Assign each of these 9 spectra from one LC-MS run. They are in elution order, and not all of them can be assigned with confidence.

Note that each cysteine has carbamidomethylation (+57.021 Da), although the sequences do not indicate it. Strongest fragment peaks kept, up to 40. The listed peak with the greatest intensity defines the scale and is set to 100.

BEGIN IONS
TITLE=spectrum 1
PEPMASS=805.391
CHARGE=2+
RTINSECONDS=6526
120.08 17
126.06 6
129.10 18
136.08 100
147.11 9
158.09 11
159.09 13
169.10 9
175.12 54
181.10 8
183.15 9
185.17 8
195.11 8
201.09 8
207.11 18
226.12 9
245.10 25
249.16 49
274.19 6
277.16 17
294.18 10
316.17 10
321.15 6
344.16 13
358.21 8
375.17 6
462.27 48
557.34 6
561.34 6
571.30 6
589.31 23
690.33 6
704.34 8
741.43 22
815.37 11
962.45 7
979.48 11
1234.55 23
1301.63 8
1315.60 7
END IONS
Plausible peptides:
  YLVQGAYQ(-17.03)DEWVR - 50%
  YLVQ(-17.03)GAYQDEWVR - 25%
  something unlisted - 25%
Neutral mass: 1608.767 Da
Peaks accounted for (top candidate): 136.08 -> immonium Y, 175.12 -> y1+, 249.16 -> a2+, 1234.55 -> y10+, 589.31 -> y4+, 277.16 -> b2+, 159.09 -> immonium W, 815.37 -> y6+, 158.09 -> y1-NH3+, 704.34 -> y5+, 358.21 -> b3-H2O+, 1315.60 -> y11-H2O+, 571.30 -> y4-H2O+, 274.19 -> y2+

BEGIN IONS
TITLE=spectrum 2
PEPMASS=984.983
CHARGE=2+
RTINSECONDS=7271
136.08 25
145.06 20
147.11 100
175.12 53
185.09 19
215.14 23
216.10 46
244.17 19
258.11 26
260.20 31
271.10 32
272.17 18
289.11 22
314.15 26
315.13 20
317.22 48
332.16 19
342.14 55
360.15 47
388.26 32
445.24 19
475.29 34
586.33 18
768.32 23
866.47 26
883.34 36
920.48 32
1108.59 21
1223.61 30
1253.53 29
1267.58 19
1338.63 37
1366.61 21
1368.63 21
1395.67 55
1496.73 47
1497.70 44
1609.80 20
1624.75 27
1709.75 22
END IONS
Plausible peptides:
  SGSGALTGDDLEAGLQSAGLK + a sodium ion in place of a proton (+21.982 Da) (site open) - 90%
Source protein: RIB72 protein (CHLRE_02g091700v5, Q8LKK4); Neutral mass: 1967.951 Da
Peaks accounted for: 147.11 -> y1+, 342.14 -> b5-H2O+, 1395.67 -> y14+, 317.22 -> y3+, 360.15 -> b5+, 1496.73 -> y15+, 216.10 -> internal QS, 1338.63 -> y13+, 475.29 -> y5+, 388.26 -> y4+, 271.10 -> b4-H2O+, 260.20 -> y2+, 1223.61 -> y12+, 1253.53 -> b14+, 215.14 -> internal LT, 289.11 -> b4+, 1709.75 -> b19+, 1366.61 -> b15+, 1108.59 -> y11+, 1609.80 -> y16+, 145.06 -> b2+, 332.16 -> a5+, 586.33 -> y6-NH3+

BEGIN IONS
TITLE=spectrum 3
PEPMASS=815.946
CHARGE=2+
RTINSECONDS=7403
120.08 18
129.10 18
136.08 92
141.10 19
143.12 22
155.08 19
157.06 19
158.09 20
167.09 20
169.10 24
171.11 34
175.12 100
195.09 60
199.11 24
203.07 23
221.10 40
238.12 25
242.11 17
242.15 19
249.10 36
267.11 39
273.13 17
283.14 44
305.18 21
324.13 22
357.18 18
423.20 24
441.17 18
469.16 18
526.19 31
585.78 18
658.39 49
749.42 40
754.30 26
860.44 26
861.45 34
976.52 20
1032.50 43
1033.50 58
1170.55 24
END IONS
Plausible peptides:
  ATSPANILNPTFVSAK - 60%
  something unlisted - 40%
Neutral mass: 1629.877 Da
Peaks accounted for: 749.42 -> y7+, 305.18 -> y3+, 155.08 -> b2-H2O+, 357.18 -> b4+, 129.10 -> y1-H2O+, 120.08 -> immonium F, 242.11 -> b3-H2O+

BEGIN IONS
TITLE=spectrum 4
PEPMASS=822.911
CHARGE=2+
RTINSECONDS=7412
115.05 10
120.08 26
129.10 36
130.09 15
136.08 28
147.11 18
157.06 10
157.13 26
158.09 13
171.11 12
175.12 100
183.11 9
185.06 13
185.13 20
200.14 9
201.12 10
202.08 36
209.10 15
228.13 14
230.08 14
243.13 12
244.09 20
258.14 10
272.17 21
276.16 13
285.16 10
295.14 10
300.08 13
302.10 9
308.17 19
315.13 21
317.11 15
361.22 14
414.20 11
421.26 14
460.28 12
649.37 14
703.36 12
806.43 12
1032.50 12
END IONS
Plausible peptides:
  SNDEGLNLVNEAIEK - 90%
Share of listed intensity explained: 35%; Neutral mass: 1643.807 Da
Peaks accounted for: 202.08 -> b2+, 129.10 -> y1-H2O+, 315.13 -> internal NEA, 147.11 -> y1+, 130.09 -> y1-NH3+, 317.11 -> b3+, 185.06 -> b2-NH3+, 276.16 -> y2+, 300.08 -> b3-NH3+, 703.36 -> y6+, 460.28 -> y4+, 414.20 -> internal EGLN, 258.14 -> y2-H2O+, 285.16 -> internal GLN, 302.10 -> internal DEG

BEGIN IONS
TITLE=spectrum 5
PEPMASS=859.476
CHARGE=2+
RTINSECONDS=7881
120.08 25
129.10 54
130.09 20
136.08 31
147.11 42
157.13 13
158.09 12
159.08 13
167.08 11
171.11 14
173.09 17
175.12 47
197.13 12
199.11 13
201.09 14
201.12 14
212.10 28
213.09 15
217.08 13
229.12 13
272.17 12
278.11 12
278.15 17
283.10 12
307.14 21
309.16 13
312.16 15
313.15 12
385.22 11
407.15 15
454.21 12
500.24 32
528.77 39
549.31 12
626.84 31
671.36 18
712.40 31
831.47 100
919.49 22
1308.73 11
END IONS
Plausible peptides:
  PPNTPLLGEHLTAVMK - 98%
Share of listed intensity explained: 34%; Source protein: Uncharacterized protein (CHLRE_01g043800v5, A0A2K3E7K8); Neutral mass: 1716.937 Da
Peaks accounted for: 129.10 -> y1-H2O+, 147.11 -> y1+, 528.77 -> b10++, 626.84 -> b12-H2O++, 919.49 -> b9+, 130.09 -> y1-NH3+, 671.36 -> b13++, 278.15 -> y2+, 309.16 -> b3+, 313.15 -> internal PNT, 549.31 -> y5+, 1308.73 -> y12+

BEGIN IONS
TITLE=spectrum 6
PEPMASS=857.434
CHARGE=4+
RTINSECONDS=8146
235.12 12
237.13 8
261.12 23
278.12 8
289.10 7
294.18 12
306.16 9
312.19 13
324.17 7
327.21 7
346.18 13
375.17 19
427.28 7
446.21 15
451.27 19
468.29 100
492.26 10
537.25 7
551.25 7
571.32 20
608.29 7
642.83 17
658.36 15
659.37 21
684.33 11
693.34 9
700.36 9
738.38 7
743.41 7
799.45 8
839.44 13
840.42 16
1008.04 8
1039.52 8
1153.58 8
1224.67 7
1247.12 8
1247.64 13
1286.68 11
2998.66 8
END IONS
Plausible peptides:
  TPLPFGSPHWYEAGCQLISPPPHRPLEADR picked at isotope +1 - 60%
  something unlisted - 40%
Neutral mass: 3425.707 Da (M+1 peak)
Peaks accounted for: 312.19 -> b3+, 839.44 -> y7-NH3+, 294.18 -> b3-H2O+, 1153.58 -> y20++, 799.45 -> y14++

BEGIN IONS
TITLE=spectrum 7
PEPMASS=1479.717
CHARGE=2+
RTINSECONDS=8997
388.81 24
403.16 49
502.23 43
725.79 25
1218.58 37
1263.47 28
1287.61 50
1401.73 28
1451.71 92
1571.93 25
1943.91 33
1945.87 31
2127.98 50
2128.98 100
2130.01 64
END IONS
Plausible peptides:
  TDWVILTPSPGPGAYNPGMNAVQQASER picked at isotope +2 - 55%
  something unlisted - 45%
Neutral mass: 2957.419 Da (M+2 peak)
Peaks accounted for: 2128.98 -> y21+ M+1, 2127.98 -> y21+, 1287.61 -> y12+, 403.16 -> b3+, 502.23 -> b4+, 1943.91 -> y19+

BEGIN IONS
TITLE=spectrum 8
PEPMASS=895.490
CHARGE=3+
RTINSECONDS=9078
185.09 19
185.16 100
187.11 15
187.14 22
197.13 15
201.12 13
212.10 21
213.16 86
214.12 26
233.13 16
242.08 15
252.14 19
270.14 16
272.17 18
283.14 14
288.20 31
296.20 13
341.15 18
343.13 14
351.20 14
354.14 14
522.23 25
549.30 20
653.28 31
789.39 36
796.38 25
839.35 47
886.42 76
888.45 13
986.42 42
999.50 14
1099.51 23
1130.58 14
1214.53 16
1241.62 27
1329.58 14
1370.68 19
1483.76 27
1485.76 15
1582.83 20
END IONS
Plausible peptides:
  LVVNPATAPTHVLELELPGGEEELR picked at isotope +1 - 85%
  LVVN(+0.98)PATAPTHVLELELPGGEEELR - 5%
Share of listed intensity explained: 54%; Source protein: adenylate kinase (CHLRE_06g249900v5, A8HYW3); Neutral mass: 2683.448 Da (M+1 peak)
Peaks accounted for (top candidate): 185.16 -> a2+, 213.16 -> b2+, 886.42 -> y8+, 789.39 -> y7+, 288.20 -> y2+, 1483.76 -> y13+, 1241.62 -> y11+, 214.12 -> internal VN, 212.10 -> internal NP, 1582.83 -> y14+, 252.14 -> internal PAT-H2O, 1370.68 -> y12+, 341.15 -> internal PGGE, 270.14 -> internal PAT, 999.50 -> y9+, 283.14 -> internal NPA

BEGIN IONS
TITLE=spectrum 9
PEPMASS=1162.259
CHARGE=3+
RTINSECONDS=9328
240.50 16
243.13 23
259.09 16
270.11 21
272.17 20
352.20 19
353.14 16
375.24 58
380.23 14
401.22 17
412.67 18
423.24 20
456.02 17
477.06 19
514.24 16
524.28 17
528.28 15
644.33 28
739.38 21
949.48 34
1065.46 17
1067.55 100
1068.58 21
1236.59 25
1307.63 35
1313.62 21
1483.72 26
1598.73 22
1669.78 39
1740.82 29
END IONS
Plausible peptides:
  TLHATTNPCVLSGGNVLTLNLAATDSFAPGDTVR picked at isotope +1 - 60%
  TLHATTNPCVLSGGN(+0.98)VLTLNLAATDSFAPGDTVR - 15%
  TLHATTNPCVLSGGNVLTLN(+0.98)LAATDSFAPGDTVR - 10%
Neutral mass: 3483.755 Da (M+1 peak)
Peaks accounted for (top candidate): 375.24 -> y3+, 1307.63 -> y13+, 949.48 -> y9+, 644.33 -> y6+, 1236.59 -> y12+, 739.38 -> b7+, 270.11 -> internal PGD, 423.24 -> b4+, 352.20 -> b3+, 524.28 -> b5+

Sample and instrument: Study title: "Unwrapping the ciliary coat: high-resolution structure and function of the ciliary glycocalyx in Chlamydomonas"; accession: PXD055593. Organism: Chlamydomonas reinhardtii. The study characterises the ciliary glycocalyx of Chlamydomonas reinhardtii, whose main component is the mucin-like glycoprotein FMG1B, using cryo-EM, cryo-ET and proteomics, and compares wild type with fmg1b and fmg1a-fmg1b mutants. The runs deposited here are in-source CID LC-MS/MS analyses of isolated cilia from the wild-type strain, used to identify N-glycosites of FMG1B. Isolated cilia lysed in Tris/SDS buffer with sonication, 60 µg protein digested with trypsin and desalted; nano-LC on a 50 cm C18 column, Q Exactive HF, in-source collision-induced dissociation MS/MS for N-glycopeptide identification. Experimental condition: strain: M32; genotype: wild type; material: isolated cilia. Proteolytic enzyme: trypsin. Note that the data were acquired on Q Exactive HF with HCD fragmentation.